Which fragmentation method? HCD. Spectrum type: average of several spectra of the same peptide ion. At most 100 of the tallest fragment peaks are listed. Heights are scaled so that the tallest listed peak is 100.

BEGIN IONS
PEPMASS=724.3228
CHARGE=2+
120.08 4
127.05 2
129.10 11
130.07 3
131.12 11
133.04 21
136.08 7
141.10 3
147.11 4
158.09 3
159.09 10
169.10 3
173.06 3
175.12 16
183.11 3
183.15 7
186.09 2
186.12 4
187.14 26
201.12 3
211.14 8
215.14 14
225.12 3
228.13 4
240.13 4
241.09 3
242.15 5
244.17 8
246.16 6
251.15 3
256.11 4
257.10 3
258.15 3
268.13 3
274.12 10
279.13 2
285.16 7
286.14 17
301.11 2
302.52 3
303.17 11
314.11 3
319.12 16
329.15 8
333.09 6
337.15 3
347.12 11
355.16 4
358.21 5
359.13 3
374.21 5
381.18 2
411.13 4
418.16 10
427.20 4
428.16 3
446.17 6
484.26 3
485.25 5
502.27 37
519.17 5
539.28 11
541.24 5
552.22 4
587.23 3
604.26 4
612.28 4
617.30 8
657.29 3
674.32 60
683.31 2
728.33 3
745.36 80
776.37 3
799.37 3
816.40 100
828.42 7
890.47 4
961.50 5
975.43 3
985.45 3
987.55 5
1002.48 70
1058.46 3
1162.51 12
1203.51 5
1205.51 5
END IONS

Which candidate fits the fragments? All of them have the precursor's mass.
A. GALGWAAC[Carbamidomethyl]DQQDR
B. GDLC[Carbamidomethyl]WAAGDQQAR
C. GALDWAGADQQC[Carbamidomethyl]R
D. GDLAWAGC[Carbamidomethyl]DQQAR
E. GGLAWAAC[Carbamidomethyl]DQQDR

Best fit: B
Looking at matched b and y ions, we get 3 for A, 13 for B, 3 for C, 8 for D and 3 for E.

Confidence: 0.99
Peak identities: immonium C(cam) (133.04), y1-NH3 (158.09), immonium W (159.09), b2 (173.06), y1 (175.12), y2 (246.16), a3 (258.15), b3-H2O (268.13), int(LC[Carbamidomethyl]) (274.12), b3 (286.14), int(GDQ) (301.11), int(C[Carbamidomethyl]W-CO) (319.12), y6-NH3 2+ (329.15), int(C[Carbamidomethyl]W) (347.12), y3 (374.21), int(C[Carbamidomethyl]WA) (418.16), b4-H2O (428.16), b4 (446.17), y4-H2O (484.26), y4-NH3 (485.25), y4 (502.27), y5 (617.30), y6-NH3 (657.29), y6 (674.32), y7-NH3 (728.33), y7 (745.36), y8-NH3 (799.37), y8 (816.40), y9-NH3 (985.45), y9 (1002.48), y10 (1162.51)